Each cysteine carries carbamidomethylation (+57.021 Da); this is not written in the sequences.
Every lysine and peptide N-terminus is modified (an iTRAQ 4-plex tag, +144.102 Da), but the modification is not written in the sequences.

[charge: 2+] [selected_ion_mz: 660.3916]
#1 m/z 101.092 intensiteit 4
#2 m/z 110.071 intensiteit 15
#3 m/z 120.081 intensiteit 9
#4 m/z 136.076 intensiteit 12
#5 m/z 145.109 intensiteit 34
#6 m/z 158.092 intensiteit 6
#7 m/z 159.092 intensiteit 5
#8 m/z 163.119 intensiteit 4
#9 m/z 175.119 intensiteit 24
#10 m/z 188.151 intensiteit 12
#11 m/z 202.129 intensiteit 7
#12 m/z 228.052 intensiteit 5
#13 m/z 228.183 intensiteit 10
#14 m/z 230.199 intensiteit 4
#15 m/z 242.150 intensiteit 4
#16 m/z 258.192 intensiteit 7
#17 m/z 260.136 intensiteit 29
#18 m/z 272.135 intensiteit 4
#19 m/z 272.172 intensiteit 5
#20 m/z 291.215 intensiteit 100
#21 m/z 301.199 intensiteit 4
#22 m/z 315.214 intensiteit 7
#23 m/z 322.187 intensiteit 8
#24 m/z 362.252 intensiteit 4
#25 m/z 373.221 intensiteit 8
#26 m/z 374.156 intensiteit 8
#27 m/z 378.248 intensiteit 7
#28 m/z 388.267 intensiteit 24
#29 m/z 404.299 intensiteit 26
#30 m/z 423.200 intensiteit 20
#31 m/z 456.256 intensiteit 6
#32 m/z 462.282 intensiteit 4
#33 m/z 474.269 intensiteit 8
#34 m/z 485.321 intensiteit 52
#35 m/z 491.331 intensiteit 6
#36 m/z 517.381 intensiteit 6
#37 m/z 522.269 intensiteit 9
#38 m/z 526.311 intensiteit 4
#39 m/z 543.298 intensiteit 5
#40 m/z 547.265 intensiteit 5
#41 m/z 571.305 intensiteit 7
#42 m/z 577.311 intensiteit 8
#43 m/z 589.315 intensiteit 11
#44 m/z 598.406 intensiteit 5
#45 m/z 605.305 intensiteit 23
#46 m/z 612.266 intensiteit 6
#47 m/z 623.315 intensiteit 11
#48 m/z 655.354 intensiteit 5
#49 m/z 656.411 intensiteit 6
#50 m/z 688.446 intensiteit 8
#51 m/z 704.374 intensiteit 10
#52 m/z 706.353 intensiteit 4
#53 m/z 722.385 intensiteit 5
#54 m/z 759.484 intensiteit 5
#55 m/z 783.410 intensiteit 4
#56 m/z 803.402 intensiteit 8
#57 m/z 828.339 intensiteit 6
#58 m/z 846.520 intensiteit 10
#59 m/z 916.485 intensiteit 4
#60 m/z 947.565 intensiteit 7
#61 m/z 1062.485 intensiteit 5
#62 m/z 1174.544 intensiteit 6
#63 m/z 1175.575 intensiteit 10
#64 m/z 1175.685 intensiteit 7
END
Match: DLTSAGNLLK [0.99]
Explained intensity: 37%; Bond coverage: 8 of 9; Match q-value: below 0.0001; Residues whose order the peaks leave open: G6-N7
Fragment matches: 291.215 is y1, 404.299 is y2, 517.381 is y3, 688.446 is y5, 759.484 is y6, 846.520 is y7, 947.565 is y8, 260.136 is b1, 373.221 is b2, 474.269 is b3, 803.402 is b7, 916.485 is b8, 456.256 is b3-H2O, 145.109 is whole tag

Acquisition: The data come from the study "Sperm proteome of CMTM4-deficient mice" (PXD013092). Species of origin: Mus musculus. Recorded for this sample: material: sperm; itraq mix: Cmtm4 knockout and wild type. The sample was digested using trypsin. Note that the instrument was Q Exactive.